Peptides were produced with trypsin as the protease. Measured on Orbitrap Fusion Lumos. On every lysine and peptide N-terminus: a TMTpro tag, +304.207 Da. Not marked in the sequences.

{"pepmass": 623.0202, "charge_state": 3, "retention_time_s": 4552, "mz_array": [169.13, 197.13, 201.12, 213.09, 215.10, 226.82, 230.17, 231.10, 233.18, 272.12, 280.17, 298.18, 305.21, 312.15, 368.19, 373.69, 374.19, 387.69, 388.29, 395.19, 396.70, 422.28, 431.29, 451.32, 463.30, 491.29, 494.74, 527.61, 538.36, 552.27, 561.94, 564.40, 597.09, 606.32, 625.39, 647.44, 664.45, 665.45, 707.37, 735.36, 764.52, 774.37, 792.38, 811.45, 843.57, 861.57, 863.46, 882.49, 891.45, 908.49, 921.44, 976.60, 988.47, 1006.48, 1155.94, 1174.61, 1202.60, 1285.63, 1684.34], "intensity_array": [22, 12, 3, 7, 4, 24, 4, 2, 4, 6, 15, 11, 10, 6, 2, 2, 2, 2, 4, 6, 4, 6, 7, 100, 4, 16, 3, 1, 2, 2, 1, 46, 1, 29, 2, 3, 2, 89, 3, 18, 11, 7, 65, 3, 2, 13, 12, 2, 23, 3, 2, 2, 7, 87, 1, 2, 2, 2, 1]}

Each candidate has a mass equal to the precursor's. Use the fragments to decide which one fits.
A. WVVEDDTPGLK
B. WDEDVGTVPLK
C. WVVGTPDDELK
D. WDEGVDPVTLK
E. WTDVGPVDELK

D fits best.

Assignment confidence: very strong, 99%
Peak assignments: 169.13 -> PV-CO internal; 197.13 -> PV internal; 201.12 -> VT internal; 213.09 -> DP internal; 215.10 -> VD internal; 272.12 -> GVD internal; 280.17 -> PVT-H2O internal; 298.18 -> PVT internal; 305.21 -> cleaved tag; 312.15 -> VDP internal; 422.28 -> y5-H2O²⁺; 431.29 -> y5²⁺; 451.32 -> y1; 463.30 -> a1; 491.29 -> b1; 564.40 -> y2; 606.32 -> b2; 647.44 -> y3-H2O; 665.45 -> y3; 707.37 -> a3; 735.36 -> b3; 764.52 -> y4; 774.37 -> b4-H2O; 792.38 -> b4; 843.57 -> y5-H2O; 861.57 -> y5; 863.46 -> a5; 891.45 -> b5; 976.60 -> y6; 988.47 -> b6-H2O; 1006.48 -> b6; 1174.61 -> a8; 1202.60 -> b8; 1285.63 -> b9-H2O